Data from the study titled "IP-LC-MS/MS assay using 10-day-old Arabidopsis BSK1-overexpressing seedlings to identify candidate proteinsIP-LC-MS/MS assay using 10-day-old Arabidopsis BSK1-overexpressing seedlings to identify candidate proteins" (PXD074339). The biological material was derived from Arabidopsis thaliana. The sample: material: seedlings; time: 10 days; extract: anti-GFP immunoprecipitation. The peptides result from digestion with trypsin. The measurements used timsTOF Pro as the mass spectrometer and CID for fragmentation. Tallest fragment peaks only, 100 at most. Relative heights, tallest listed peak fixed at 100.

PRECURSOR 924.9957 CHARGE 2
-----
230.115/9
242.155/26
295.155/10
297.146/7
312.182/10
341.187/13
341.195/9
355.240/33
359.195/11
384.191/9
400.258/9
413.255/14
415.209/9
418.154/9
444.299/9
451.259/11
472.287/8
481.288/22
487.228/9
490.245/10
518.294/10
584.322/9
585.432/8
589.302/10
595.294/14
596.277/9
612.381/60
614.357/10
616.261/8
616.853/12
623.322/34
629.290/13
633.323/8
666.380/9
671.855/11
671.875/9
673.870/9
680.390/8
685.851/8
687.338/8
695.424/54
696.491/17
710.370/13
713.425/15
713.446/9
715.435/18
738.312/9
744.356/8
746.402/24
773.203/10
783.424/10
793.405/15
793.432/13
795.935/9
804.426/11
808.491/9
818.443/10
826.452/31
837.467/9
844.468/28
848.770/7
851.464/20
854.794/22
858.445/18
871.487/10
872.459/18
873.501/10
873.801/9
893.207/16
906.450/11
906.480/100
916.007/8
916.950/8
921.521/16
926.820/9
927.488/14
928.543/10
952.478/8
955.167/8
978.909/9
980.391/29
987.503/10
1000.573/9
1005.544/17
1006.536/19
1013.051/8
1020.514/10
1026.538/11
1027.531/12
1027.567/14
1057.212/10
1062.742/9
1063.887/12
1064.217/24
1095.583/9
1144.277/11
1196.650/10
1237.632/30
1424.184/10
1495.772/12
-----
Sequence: (cam)-AIISGLTMVPSVGDIYR
P(correct): 0.75
Measured neutral mass: 1847.977 Da
Annotation: y3 (451.259), y5 (623.322), y8 (906.480), y9 (1005.544), y11 (1237.632), y15++ (804.426), b2 (242.155), b3 (355.240), b6 (612.381), b7 (713.425), b8 (844.468), y15-NH3++ (795.935), b5-H2O (481.288), b7-H2O (695.424), b8-H2O (826.452), parent-H2O++ (916.007), internal-PSVG (341.187), internal-SGLT (359.195)